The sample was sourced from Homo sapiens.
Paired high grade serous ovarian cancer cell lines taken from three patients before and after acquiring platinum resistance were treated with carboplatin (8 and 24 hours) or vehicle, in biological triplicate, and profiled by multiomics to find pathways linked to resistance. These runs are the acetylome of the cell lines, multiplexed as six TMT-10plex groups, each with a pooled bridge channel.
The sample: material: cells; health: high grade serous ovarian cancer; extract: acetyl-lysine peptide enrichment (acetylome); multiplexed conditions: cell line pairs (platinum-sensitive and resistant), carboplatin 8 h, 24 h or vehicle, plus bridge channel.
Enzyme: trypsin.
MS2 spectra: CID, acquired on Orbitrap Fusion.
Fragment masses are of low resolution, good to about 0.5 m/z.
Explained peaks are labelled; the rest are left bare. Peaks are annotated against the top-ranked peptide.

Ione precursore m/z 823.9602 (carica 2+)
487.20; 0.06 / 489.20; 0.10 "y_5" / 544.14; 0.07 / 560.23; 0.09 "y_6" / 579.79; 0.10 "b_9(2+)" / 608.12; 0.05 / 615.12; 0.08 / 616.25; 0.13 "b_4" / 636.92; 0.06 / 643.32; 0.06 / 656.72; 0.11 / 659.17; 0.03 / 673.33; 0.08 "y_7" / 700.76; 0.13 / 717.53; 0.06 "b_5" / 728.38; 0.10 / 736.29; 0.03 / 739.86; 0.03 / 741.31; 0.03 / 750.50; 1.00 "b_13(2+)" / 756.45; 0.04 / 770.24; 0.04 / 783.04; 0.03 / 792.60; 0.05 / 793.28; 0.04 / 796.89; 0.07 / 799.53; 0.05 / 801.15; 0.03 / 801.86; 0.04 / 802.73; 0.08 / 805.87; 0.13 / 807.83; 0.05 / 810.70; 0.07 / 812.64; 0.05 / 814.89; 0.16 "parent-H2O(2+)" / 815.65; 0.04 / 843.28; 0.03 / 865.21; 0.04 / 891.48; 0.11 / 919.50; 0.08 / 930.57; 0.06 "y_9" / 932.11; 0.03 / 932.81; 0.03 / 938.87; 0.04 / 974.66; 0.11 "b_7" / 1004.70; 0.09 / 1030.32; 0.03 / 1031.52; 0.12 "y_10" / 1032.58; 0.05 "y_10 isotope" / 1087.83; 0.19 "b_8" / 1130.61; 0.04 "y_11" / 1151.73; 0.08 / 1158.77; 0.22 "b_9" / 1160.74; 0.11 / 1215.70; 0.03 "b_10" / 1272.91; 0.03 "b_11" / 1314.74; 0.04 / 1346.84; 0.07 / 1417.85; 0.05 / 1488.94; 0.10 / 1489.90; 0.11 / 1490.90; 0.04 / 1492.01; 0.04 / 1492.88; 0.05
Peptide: [TMT6plex]-SSLVTSK[Acetyl]LAGGQVE
Conf.: 99%
Other candidates: none
Monoisotopic mass: 1645.9090 Da
Cleavages seen: 9 of 13
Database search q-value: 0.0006
Protein's organism: Homo sapiens
Observed mass: 1645.906 Da
Order taken from the database: S1-L3, S6-K7, Q12-V13